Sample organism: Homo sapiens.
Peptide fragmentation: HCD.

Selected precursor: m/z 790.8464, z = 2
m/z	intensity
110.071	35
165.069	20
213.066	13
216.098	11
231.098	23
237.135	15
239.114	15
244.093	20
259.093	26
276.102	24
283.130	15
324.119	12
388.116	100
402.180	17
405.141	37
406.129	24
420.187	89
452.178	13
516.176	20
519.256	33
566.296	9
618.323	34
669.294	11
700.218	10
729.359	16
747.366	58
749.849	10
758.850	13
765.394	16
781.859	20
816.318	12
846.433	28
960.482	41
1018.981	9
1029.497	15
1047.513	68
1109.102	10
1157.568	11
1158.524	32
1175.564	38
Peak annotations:
y2 283.130
y3 420.187
y4 519.256
y5 618.323
y6 747.366
y7 846.433
y8 960.482
y9 1047.513
y10 1175.564
b2 259.093
b3 406.129
y3-H2O 402.180
y6-H2O 729.359
y9-H2O 1029.497
y10-H2O 1157.568
y10-NH3 1158.524
b3-H2O 388.116
b4-H2O 516.176
b7-H2O 816.318
a2 231.098
precursor-CH4SO++ 758.850
internal QS 216.098
internal VH 237.135
internal HT 239.114
internal M[Oxidation]Q 276.102
internal EM[Oxidation]Q 405.141
Imm-H 110.071
Assignment: EEM[Oxidation]QSNVEVVHTY
Reliability: firm, 99%
Runners-up: none close
Modifications: oxidation on M3; Elemental formula: C66H101N17O26S; Precursor error: -2.6 ppm; Intensity explained: 83%; Cleavages seen: 10 of 12